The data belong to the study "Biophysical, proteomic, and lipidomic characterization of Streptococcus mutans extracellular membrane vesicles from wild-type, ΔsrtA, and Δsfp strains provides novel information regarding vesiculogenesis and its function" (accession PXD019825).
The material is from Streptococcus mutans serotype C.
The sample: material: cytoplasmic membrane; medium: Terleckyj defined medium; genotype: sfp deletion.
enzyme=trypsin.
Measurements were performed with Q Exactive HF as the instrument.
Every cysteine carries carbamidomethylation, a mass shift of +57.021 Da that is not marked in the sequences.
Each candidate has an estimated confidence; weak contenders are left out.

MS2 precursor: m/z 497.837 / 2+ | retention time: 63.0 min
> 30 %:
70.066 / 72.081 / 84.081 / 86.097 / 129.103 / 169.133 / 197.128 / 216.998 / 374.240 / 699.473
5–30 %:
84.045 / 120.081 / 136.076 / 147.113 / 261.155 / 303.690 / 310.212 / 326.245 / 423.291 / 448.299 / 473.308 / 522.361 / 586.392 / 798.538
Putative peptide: VPVILVINK
Conf.: secure, 99%
Mods: none
Molecular formula: C48H87N11O11
Theoretical neutral mass: 993.6587 Da
Bonds covered: 8 of 8
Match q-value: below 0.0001
Species: Streptococcus mutans
Neutral mass: 993.659 Da
Stretches of unproven order: none
Annotated peaks: 70.066 Imm-P, 72.081 Imm-V, 84.081 Imm-K-NH3, 86.097 Imm-L/I, 129.103 y1-H2O, 147.113 y1, 169.133 a2, 197.128 b2, 261.155 y2, 310.212 internal-PVI, 326.245 internal-VIL, 374.240 y3, 448.299 y8++, 473.308 y4, 522.361 b5, 586.392 y5, 699.473 y6, 798.538 y7